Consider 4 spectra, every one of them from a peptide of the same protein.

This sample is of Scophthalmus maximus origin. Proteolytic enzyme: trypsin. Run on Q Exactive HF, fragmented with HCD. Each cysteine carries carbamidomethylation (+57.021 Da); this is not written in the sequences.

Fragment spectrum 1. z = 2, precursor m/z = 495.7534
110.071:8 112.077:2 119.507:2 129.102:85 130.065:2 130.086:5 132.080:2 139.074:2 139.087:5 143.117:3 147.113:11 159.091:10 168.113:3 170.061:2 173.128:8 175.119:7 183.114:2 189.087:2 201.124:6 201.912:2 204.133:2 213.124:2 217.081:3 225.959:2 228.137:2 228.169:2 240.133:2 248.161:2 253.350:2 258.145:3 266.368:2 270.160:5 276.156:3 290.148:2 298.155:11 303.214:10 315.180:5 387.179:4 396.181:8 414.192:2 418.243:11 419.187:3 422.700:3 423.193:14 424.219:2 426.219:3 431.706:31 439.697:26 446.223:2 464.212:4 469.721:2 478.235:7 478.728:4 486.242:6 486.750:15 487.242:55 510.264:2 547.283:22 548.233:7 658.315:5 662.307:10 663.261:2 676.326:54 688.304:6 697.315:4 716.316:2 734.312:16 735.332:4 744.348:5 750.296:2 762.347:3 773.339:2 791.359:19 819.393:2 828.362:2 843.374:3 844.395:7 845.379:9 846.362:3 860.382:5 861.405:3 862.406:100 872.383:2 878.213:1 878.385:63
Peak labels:
147.113: y1 +K
303.214: y2 +R
418.243: y3 +D
547.283: y4 +E
676.326: y5 +E
862.406: y6 +W
431.706: y6^2
315.180: b2 +KW
844.395: b6
422.700: b6^2
129.102: y1-H2O
130.086: y1-NH3
658.315: y5-H2O
845.379: y6-NH3
423.193: y6-NH3^2
298.155: b2-NH3
414.192: b6-NH3^2
486.750: p-H2O^2
487.242: p-NH3^2
159.091: Imm-W
Putative IDs:
#1 KWEEDRK, probability 0.99

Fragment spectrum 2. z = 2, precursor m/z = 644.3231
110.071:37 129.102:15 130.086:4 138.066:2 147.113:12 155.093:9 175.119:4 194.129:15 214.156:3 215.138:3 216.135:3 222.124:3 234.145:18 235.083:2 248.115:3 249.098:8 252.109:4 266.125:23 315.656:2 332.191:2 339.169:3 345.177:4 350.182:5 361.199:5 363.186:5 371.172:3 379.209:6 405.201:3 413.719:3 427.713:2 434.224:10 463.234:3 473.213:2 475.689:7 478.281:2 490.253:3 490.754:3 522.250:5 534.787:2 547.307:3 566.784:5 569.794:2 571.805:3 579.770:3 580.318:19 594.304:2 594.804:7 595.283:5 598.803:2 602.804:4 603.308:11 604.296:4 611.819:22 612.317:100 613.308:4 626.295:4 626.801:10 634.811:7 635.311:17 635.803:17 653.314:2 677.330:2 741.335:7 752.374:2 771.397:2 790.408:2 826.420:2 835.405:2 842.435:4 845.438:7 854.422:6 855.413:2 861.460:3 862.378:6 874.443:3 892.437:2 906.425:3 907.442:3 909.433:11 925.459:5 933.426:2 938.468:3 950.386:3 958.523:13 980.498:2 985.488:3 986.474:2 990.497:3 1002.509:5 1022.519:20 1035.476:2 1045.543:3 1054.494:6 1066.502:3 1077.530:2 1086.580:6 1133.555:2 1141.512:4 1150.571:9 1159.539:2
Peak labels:
147.113: y1 +K
234.145: y2 +S
363.186: y3 +E
434.224: y4 +A
547.307: y5 +I
909.433: y8 +SM[+15.9949]Q
1022.519: y9 +I
1150.571: y10 +Q
266.125: b2 +HQ
379.209: b3 +I
741.335: b6 +SM[+15.9949]Q
371.172: b6^2
854.422: b7 +I
427.713: b7^2
925.459: b8 +A
463.234: b8^2
1054.494: b9 +E
129.102: y1-H2O
130.086: y1-NH3
216.135: y2-H2O
345.177: y3-H2O
845.438: y8-CH4SO
958.523: y9-CH4SO
1086.580: y10-CH4SO
1133.555: y10-NH3
566.784: y10-H2O^2
248.115: b2-H2O
249.098: b2-NH3
361.199: b3-H2O
861.460: b8-CH4SO
907.442: b8-H2O
990.497: b9-CH4SO
1077.530: b10-CH4SO
826.420: a7
635.311: p-H2O^2
635.803: p-NH3^2
110.071: Imm-H
Putative IDs:
#1 HQISM[+15.9949]QIAESK, probability 0.99

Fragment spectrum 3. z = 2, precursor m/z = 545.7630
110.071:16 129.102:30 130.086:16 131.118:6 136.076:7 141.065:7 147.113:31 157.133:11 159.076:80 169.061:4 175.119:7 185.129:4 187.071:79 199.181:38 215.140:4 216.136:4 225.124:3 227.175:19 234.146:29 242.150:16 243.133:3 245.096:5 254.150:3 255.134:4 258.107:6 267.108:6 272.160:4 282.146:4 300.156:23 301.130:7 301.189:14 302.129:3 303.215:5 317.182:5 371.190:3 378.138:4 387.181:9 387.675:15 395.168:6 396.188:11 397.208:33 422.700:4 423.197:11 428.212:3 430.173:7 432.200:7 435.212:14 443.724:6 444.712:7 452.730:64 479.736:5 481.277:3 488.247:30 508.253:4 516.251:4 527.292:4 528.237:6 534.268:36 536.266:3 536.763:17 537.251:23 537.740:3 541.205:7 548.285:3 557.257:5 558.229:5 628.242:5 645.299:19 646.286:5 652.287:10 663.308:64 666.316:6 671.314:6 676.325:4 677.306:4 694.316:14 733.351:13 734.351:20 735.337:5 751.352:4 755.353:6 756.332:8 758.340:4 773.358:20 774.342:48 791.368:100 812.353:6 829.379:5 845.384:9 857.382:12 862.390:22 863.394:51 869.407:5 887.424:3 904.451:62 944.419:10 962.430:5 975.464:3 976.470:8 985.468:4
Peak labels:
147.113: y1 +K
234.146: y2 +S
397.208: y3 +Y
534.268: y4 +H
663.308: y5 +E
791.368: y6 +Q
396.188: y6^2
904.451: y7 +L
452.730: y7^2
488.247: y8^2 +A
187.071: b2 +DA
300.156: b3 +L
428.212: b4 +Q
557.257: b5 +E
694.316: b6 +H
857.382: b7 +Y
944.419: b8 +S
129.102: y1-H2O
130.086: y1-NH3
216.136: y2-H2O
516.251: y4-H2O
645.299: y5-H2O
646.286: y5-NH3
773.358: y6-H2O
774.342: y6-NH3
387.181: y6-H2O^2
387.675: y6-NH3^2
887.424: y7-NH3
443.724: y7-H2O^2
479.736: y8-NH3^2
169.061: b2-H2O
282.146: b3-H2O
159.076: a2
272.160: a3
666.316: a6
829.379: a7
537.251: p-NH3^2
157.133: int(AL-CO)
185.129: int(AL)
242.150: int(LQ)
258.107: int(QE)
267.108: int(EH)
301.130: int(HY)
371.190: int(LQE)
395.168: int(QEH)
430.173: int(EHY)
508.253: int(LQEH)
558.229: int(QEHY)
110.071: Imm-H
136.076: Imm-Y
Putative IDs:
#1 DALQEHYSK, probability 0.99

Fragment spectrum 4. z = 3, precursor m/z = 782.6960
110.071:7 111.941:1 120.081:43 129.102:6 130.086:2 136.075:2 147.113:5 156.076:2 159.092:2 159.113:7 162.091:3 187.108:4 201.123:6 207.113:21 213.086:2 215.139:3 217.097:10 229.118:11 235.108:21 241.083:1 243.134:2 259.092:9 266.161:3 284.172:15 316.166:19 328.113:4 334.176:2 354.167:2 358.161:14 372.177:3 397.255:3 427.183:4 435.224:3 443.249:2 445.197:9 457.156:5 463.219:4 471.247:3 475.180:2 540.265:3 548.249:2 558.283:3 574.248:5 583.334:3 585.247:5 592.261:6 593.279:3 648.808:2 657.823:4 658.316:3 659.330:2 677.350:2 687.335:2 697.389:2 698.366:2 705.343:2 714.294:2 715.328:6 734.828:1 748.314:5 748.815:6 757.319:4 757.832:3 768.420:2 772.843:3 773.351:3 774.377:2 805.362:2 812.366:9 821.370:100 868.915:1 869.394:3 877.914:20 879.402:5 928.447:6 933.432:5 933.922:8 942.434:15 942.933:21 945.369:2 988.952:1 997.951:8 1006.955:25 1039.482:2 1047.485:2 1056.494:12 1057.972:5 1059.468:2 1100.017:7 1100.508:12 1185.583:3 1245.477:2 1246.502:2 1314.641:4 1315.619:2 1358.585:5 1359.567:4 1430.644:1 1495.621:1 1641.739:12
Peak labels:
147.113: y1 +K
284.172: y2 +H
397.255: y3 +L
583.334: y4 +W
768.420: y6 +AN
928.447: y7 +C
1185.583: y9 +KE
657.823: y10^2 +E
715.328: y11^2 +D
772.843: y12^2 +D
1641.739: y13 +P
821.370: y13^2
877.914: y14^2 +I
942.434: y15^2 +E
1006.955: y16^2 +E
1056.494: y17^2 +V
1100.017: y18^2 +S
235.108: b2 +FS
334.176: b3 +V
463.219: b4 +E
592.261: b5 +E
705.343: b6 +I
129.102: y1-H2O
130.086: y1-NH3
266.161: y2-H2O
1039.482: y8-H2O
648.808: y10-H2O^2
812.366: y13-H2O^2
868.915: y14-H2O^2
869.394: y14-NH3^2
933.432: y15-H2O^2
933.922: y15-NH3^2
997.951: y16-H2O^2
1047.485: y17-H2O^2
217.097: b2-H2O
316.166: b3-H2O
574.248: b5-H2O
687.335: b6-H2O
207.113: a2
435.224: a4
677.350: a6
159.113: int(SV-CO)
187.108: int(SV)
201.123: int(VE-CO)
213.086: int(PD)
215.139: int(EI-CO)
229.118: int(VE)
241.083: int(EE-H2O)
243.134: int(EI)
259.092: int(EE)
328.113: int(PDD)
354.167: int(EEI-H2O)
358.161: int(VEE)
372.177: int(EEI)
457.156: int(PDDE)
471.247: int(VEEI)
585.247: int(PDDEK)
714.294: int(PDDEKE)
110.071: Imm-H
120.081: Imm-F
159.092: Imm-W
773.351: y12^2 13C
942.933: y15^2 13C
Putative IDs:
#1 FSVEEIPDDEKECANWLHK, probability 0.99

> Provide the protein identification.
Phospholipid/glycerol acyltransferase domain-containing protein (agpat3, A0A8D3D3A0).

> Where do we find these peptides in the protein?
KWEEDRK (147-153), HQISMQIAESK (185-195), FSVEEIPDDEKECANWLHK (258-276), DALQEHYSK (282-290).

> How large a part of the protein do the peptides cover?
Residue count: 46 covered of 378 total (12%).